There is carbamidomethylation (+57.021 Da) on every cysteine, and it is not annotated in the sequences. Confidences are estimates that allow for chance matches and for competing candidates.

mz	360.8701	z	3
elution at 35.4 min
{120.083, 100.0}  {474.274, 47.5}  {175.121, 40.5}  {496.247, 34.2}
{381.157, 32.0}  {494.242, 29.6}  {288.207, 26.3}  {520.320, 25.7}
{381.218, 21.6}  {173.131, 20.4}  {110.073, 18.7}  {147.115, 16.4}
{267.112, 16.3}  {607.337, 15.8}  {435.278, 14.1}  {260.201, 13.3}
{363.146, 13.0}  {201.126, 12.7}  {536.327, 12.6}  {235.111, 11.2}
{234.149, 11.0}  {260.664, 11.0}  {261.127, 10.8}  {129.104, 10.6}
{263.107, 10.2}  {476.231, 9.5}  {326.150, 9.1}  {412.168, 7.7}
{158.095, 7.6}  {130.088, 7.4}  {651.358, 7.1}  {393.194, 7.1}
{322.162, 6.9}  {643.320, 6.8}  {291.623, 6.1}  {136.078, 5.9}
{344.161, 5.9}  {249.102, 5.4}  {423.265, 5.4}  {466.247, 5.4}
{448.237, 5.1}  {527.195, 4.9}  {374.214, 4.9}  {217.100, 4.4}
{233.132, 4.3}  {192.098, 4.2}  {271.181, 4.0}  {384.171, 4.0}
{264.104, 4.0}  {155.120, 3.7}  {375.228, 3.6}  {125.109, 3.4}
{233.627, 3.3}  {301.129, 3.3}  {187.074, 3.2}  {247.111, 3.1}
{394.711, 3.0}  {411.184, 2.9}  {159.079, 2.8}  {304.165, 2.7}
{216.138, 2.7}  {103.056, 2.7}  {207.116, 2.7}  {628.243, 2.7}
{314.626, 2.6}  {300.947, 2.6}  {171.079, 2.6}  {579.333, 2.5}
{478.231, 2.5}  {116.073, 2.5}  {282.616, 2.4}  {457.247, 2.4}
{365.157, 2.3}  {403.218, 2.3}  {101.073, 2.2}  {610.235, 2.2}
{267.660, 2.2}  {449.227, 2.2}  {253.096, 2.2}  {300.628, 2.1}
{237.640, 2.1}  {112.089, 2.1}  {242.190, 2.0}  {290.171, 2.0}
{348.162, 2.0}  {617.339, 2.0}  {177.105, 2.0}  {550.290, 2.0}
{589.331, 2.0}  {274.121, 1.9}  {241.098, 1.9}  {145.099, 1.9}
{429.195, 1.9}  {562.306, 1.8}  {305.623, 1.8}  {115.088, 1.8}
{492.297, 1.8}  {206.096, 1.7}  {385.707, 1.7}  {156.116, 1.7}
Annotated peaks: imm. H 110.073, imm. R-NH3 112.089, y1-NH3 158.095, y1 175.121, y4 2+ 237.640, b2-H2O 249.102, b2 267.112, y2 304.165, y3-NH3 344.161, b3-H2O 363.146, b3 381.157, y4-NH3 457.247, a4 466.247, y4 474.274, b4-H2O 476.231, b4 494.242
Best hit: EHNLLIGER, probability 99%
Chemical formula: C46H77N15O15 | Monoisotopic mass: 1079.5724 Da | Precursor error: +14.9 ppm | Explained intensity: 29% | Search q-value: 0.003 | Taxon: Brochothrix thermosphacta | Residues the ladder does not order: E1-H2, I6-G7

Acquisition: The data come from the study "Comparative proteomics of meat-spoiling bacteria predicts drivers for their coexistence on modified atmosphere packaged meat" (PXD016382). The sample: material: bacterial cells; medium: meat simulation medium; time: exponential growth phase. The peptides result from digestion with trypsin. Setup: Q Exactive HF-X, HCD.